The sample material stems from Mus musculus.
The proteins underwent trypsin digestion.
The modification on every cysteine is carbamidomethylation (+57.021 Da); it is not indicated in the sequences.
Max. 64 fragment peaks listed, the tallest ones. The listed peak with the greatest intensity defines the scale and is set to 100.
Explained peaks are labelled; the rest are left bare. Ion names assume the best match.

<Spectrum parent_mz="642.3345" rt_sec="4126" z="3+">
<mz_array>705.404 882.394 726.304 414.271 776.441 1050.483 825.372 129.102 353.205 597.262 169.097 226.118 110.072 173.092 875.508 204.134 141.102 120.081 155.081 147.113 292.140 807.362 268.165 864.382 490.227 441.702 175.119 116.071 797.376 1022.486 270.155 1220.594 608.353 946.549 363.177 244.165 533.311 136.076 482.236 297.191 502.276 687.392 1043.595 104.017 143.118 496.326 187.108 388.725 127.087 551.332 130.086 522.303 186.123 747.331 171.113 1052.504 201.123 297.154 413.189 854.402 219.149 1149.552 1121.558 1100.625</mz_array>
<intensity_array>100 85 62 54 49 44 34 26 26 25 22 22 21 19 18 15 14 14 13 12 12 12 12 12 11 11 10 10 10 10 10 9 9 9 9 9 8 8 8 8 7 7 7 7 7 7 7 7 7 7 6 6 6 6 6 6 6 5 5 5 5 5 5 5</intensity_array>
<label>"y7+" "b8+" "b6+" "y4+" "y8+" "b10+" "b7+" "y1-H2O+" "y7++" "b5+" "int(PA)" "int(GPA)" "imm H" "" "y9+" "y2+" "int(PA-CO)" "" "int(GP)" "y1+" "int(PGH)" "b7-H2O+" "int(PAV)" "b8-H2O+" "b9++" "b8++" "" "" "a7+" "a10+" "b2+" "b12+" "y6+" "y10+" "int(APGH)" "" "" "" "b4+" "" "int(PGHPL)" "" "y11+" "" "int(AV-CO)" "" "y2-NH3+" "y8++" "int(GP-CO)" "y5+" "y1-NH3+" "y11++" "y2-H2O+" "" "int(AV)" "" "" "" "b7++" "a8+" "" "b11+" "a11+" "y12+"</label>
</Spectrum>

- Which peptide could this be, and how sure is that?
  - (ac)-ARPDDEVGPAVAPGHPLGK [confident]

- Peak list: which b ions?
  b2, b4, b5, b6, b7, b8, b9, b10, b11 and b12.